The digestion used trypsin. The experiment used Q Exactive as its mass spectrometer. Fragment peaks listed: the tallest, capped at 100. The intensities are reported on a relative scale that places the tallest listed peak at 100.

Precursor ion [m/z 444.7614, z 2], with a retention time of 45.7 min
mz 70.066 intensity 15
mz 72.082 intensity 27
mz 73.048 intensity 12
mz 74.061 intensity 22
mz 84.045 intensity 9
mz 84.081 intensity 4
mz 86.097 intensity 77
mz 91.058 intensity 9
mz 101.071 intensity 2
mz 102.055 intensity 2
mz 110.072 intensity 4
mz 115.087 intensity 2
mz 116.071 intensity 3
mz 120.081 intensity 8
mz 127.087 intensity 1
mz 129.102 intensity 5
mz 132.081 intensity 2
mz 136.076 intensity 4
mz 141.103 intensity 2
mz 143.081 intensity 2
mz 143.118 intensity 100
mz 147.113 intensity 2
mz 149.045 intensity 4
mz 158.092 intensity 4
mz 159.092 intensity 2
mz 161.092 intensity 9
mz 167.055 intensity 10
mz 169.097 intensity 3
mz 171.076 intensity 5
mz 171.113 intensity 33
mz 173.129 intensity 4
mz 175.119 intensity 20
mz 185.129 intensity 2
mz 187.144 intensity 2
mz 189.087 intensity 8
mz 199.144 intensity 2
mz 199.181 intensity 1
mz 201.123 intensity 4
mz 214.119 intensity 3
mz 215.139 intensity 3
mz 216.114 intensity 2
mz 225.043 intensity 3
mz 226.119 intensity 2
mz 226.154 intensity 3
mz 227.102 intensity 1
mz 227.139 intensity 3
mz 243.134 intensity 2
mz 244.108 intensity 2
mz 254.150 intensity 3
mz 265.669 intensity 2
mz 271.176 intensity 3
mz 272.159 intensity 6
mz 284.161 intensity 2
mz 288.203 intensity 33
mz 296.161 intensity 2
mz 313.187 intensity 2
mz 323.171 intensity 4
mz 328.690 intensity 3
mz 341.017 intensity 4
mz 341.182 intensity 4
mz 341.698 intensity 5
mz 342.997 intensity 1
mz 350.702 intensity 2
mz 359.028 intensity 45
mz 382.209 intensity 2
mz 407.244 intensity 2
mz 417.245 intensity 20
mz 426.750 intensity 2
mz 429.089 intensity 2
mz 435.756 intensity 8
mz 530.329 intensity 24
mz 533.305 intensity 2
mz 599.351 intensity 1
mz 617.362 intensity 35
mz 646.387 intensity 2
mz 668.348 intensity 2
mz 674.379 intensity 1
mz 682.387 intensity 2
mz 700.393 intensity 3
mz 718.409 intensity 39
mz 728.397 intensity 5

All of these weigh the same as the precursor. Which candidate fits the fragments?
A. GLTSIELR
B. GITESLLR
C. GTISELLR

A, sequence GLTSIELR.

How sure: 0.99
Ions assigned: 74.061 = imm(T), 84.045 = imm(E-H2O), 86.097 = imm(L/I), 102.055 = imm(E), 143.118 = a2, 158.092 = y1-NH3, 161.092 = internal-TS-CO, 171.076 = internal-TS-H2O, 171.113 = b2, 173.129 = internal-SI-CO, 175.119 = y1, 187.144 = internal-LT-CO, 189.087 = internal-TS, 201.123 = internal-SI, 215.139 = internal-LT, 243.134 = internal-IE, 254.150 = b3-H2O, 265.669 = y4++, 271.176 = y2-NH3, 272.159 = b3, 288.203 = y2, 341.182 = b4-H2O, 350.702 = y6-H2O++, 407.244 = y7-H2O++, 417.245 = y3, 435.756 = p-H2O++, 530.329 = y4, 599.351 = y5-H2O, 617.362 = y5, 700.393 = y6-H2O, 718.409 = y6